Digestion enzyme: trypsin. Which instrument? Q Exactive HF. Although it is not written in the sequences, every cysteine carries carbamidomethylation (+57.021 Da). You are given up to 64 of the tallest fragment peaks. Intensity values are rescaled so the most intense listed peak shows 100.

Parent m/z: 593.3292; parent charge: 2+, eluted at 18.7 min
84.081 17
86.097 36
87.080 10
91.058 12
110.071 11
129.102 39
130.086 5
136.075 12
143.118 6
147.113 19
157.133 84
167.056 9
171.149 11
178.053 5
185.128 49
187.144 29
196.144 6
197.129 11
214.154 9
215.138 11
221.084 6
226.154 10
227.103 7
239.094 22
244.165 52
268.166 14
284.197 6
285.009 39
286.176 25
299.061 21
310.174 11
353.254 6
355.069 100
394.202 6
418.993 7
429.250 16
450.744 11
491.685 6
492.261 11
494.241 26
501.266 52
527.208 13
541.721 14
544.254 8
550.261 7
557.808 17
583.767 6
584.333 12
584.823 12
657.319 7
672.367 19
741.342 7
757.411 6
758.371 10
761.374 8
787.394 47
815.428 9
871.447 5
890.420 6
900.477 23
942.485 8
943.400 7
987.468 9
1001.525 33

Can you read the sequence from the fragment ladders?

The 2+ precursor ion, m/z 593.3292, has neutral mass 1184.644 Da.

We read the y series from the C-terminus, starting from water plus a proton (19.018):
y1 147.113: +128.095 = K
y2 244.165: +97.052 = P
y4 429.250: +185.085 = a gap that fits A + N, or G + Q (order open)
y6 672.367: +243.117 = a gap that fits D + K, or G + W, or R + S (order open)
y7 787.394: +115.027 = D
y8 900.477: +113.083 = L/I
y9 1001.525: +101.048 = T
Interval from the last y ion to the full peptide (MH+): 184.13 = a gap that fits A + L/I (order open)

The b-ion series, read from the N-terminus, with a start of 1.007 (one proton):
b2 185.128: +184.121 = a gap that fits A + L/I (order open)
b3 286.176: +101.048 = T
b? 757.411: +471.235 = an open gap
b? 871.447: +114.036 = N
b? 942.485: +71.038 = A
Mass difference, last b ion to MH+ minus H2O: 225.16 = a gap that fits K + P (order open)

Putting the steps together: [184.121]TLD[243.117]NAPK. This is not a full sequence. Leu and Ile weigh the same, so both are written L.

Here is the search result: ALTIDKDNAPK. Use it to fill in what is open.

- AL: calculated 184.121, observed 184.121
- KD: calculated 243.122, observed 243.117
Calculated mass 1184.640 Da; observed 1184.644 Da.

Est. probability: 99%
Matched peaks:
ion	m/z
a2	157.133
y9++	501.266
y2	244.165
b2	185.128
y7	787.394
y1-H2O	129.102
imm(L/I)	86.097
y9	1001.525
internal LT-CO	187.144
b3	286.176
y8	900.477
y6	672.367
y1	147.113
imm(K-NH3)	84.081
y10++	557.808
y4	429.250
b3-H2O	268.166
internal LT-H2O	197.129
y8++	450.744
internal LT	215.138
y9-H2O++	492.261
y2-H2O	226.154
b9	942.485
b7	757.411
y7++	394.202
b8	871.447
y1-NH3	130.086